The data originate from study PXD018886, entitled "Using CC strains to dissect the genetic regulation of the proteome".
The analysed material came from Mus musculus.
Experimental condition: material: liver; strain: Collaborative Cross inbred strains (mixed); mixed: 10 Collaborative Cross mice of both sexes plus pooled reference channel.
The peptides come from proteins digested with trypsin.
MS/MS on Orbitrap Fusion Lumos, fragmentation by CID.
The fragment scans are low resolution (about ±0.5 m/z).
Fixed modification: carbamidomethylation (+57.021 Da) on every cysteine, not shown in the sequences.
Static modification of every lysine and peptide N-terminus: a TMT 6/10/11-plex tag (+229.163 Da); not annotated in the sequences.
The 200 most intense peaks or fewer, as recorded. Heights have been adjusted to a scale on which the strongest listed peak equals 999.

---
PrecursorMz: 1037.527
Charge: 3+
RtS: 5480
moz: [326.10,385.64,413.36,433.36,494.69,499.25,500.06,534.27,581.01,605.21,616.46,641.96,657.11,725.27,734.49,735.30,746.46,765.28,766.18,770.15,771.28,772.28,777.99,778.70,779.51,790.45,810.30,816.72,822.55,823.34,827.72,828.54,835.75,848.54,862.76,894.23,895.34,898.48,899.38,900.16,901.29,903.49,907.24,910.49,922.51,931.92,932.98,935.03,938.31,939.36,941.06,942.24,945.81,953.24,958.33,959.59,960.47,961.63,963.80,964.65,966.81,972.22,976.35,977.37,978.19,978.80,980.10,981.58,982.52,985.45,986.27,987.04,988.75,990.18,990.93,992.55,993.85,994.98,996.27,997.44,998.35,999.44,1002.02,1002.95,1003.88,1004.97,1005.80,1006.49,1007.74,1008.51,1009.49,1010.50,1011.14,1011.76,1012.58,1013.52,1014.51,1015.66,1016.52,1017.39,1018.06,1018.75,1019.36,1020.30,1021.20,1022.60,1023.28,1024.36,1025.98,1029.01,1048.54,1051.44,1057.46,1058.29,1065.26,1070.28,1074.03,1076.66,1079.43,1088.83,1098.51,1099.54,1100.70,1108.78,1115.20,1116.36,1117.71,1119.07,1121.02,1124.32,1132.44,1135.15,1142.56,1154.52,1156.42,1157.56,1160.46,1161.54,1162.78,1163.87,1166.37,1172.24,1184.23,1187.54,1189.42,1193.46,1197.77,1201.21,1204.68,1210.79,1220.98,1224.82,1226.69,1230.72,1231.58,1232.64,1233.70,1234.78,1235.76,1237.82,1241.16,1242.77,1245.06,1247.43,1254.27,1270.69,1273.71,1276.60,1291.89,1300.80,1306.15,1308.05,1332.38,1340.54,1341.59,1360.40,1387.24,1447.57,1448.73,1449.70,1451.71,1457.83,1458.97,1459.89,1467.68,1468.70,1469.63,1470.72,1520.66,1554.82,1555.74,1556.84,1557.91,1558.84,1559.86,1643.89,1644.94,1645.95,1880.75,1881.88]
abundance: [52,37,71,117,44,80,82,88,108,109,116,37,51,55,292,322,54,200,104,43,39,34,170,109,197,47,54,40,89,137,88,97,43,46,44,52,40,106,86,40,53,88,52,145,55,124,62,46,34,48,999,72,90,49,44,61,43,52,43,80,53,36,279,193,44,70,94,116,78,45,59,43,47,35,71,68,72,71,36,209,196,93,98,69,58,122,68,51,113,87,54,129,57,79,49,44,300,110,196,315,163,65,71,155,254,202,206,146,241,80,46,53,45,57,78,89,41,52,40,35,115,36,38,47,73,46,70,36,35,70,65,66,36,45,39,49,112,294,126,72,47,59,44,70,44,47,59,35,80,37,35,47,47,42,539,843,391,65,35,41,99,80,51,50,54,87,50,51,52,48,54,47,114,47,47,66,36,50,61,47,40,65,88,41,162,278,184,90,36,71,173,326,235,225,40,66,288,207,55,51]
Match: LGPCLQVYAPEVSPESIM(ox)ECATGK
ID confidence: 0.99
Formula: C129[13C]8H222N30[15N]2O43S3; Cleavages seen: 12 of 23; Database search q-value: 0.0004; Source protein: Gamma-interferon-inducible lysosomal thiol reductase (Ifi30, Q9ESY9); Protein positions: 156-179; Organism: Mus musculus; Order not fixed by the main ion series: L1-Q6, P10-E11, P14-S16, I17-E19, G23-K24
Peak identities:
| m/z | ion |
|---|---|
| 433.36 | y2 |
| 534.27 | y3 |
| 605.21 | y4 |
| 734.49 | y11²⁺ |
| 765.28 | y5 |
| 766.18 | y5 13C |
| 777.99 | y12²⁺ |
| 778.70 | b12²⁺ |
| 822.55 | b13²⁺ |
| 827.72 | y13²⁺ |
| 898.48 | b6 |
| 976.35 | y16²⁺ |
| 997.44 | b7 |
| 1154.52 | y8 |
| 1160.46 | b8 |
| 1231.58 | b9 |
| 1457.83 | b11 |
| 1467.68 | y11 |
| 1556.84 | b12 |
| 1557.91 | b12 13C |
| 1643.89 | b13 |